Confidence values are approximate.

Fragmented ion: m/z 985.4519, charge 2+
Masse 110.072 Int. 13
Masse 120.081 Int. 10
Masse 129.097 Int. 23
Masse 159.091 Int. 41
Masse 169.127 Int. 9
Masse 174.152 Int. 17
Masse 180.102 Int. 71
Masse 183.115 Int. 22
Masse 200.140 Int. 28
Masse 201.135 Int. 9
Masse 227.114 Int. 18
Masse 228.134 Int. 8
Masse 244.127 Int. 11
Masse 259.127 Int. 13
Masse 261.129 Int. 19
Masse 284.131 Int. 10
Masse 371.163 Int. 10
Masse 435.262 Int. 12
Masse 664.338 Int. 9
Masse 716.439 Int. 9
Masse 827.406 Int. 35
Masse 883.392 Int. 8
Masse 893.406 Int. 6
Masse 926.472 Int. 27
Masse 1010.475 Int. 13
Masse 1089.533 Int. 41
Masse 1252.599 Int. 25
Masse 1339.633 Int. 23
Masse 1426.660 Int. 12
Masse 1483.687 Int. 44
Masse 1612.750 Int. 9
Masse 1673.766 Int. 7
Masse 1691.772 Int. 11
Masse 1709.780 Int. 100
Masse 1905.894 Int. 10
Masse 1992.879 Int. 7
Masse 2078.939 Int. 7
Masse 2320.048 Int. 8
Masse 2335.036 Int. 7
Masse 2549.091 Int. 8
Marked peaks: 664.338 [y5] | 827.406 [y6 +Y] | 926.472 [y7 +V] | 1089.533 [y8 +Y] | 1252.599 [y9 +Y] | 1339.633 [y10 +S] | 1426.660 [y11 +S] | 1483.687 [y12 +G] | 1709.780 [y14 +PE] | 261.129 [b2 +LM[Oxidation]] | 1691.772 [y14-H2O] | 120.081 [immonium F]
Best candidate: LM[Oxidation]PEGSSYYVYNDIFR
Reliability: secure
PTMs: oxidation on M2
Molecular formula: C90H128N20O28S
Share of listed intensity explained: 46%
Bond coverage: 9 of 15
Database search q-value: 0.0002
Precursor neutral mass: 1968.889 Da
Residues the ladder does not order: L1-M2, P3-E4, N12-R16

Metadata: The protein sample was treated with trypsin for digestion.